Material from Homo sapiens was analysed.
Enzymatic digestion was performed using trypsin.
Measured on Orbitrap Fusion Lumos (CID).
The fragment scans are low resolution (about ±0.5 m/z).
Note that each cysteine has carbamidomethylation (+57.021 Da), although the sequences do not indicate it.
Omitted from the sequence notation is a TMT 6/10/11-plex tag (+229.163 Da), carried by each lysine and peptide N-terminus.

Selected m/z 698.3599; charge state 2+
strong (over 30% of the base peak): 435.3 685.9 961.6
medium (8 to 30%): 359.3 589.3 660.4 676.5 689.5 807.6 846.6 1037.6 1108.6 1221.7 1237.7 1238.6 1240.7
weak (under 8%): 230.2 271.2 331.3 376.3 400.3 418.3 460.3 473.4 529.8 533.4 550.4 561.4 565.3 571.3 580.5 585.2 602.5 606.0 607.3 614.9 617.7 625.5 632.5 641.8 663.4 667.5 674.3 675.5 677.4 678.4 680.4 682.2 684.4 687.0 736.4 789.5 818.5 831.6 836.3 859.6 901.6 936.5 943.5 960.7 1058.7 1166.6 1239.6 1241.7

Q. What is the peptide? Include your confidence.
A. ETEAWDFLR (0.99)

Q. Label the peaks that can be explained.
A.
y3	435.3
y4	550.4
y5	736.4
y6	807.6
y7	936.5
y8	1037.6
b1	359.3
b2	460.3
b3	589.3
b4	660.4
b5	846.6
b6	961.6
b7	1108.6
b8	1221.7
y3-NH3	418.3
y4-NH3	533.4
y6-H2O	789.5
b3-H2O	571.3
a1	331.3
a3	561.4
a4	632.5
a5	818.5
prec-H2O 2+	689.5

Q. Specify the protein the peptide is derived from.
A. Non-structural maintenance of chromosomes element 3 homolog (NSMCE3, Q96MG7), residues 195 to 203.